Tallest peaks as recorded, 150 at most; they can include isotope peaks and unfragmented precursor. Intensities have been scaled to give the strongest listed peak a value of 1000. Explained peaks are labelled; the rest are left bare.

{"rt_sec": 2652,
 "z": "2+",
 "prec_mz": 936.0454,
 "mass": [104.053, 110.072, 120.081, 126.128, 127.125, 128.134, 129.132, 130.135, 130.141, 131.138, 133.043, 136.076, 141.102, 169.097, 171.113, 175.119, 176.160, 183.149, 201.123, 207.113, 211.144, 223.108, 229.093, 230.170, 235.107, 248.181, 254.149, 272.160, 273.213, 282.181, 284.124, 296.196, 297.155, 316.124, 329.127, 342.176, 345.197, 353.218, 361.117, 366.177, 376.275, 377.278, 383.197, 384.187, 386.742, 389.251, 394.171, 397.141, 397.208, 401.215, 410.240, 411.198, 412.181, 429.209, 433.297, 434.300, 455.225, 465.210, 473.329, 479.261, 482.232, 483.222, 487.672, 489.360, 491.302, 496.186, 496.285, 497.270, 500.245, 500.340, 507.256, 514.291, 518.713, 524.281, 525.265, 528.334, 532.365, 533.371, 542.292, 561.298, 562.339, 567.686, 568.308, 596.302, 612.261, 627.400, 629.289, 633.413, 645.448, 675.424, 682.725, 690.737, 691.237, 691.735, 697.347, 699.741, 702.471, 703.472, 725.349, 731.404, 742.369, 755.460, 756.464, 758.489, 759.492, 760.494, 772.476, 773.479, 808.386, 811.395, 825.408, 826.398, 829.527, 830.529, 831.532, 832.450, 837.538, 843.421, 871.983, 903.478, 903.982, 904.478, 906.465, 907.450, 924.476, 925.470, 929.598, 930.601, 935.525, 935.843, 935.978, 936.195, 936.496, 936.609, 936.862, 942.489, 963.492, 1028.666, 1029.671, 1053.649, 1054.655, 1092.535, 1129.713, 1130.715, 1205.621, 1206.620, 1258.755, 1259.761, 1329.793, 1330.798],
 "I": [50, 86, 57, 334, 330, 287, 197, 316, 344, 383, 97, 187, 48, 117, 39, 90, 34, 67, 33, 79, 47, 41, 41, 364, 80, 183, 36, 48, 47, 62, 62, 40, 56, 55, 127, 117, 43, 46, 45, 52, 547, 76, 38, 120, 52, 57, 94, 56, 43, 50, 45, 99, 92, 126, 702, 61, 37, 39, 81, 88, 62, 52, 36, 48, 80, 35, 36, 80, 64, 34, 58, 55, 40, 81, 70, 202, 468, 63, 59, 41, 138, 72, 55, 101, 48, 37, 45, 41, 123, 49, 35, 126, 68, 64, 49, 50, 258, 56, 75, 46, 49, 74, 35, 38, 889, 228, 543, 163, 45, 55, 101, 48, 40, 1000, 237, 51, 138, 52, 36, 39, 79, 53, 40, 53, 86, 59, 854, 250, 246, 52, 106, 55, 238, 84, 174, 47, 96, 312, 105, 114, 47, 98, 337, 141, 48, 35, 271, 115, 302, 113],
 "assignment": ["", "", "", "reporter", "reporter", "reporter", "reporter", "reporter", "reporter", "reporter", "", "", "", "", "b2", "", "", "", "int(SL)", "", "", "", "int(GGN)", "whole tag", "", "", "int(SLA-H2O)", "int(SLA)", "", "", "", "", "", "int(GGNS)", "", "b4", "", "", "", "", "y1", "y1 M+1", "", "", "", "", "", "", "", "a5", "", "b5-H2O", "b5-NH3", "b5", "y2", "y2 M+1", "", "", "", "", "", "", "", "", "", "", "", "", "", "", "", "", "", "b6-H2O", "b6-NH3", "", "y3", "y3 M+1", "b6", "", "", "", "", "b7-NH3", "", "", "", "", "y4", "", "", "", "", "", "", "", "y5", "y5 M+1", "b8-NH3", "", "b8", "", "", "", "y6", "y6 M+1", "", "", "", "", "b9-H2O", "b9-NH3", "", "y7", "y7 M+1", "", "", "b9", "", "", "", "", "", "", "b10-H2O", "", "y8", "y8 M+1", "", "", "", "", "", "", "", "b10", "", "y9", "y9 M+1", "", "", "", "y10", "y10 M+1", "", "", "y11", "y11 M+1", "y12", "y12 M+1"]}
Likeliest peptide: LGGNSLAETVVAGGIVGK[+229.1629]
Match probability: 0.99
Modifications: a TMT 6/10/11-plex tag on K18; Theoretical neutral mass: 1870.0727 Da; Explained intensity: 61%; Source protein: succinate dehydrogenase (DQK91_19490, A0A6P1ZEP4); Position in protein: 406-423; Protein's organism: Oceanidesulfovibrio marinus; Neutral mass: 1870.076 Da; Order not shown by the fragments: L1-G2, G3-N4

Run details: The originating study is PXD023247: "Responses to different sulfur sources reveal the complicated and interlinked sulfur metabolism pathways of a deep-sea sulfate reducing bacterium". The sample material stems from Oceanidesulfovibrio marinus. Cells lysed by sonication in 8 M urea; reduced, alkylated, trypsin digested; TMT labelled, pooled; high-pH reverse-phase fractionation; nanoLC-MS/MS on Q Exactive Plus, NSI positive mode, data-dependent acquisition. Sample details: run type: fraction series; strain: CS1; material: cells. The protein sample was treated with trypsin for digestion. The peptide ions were fragmented by HCD; the mass spectrometer was Q Exactive Plus.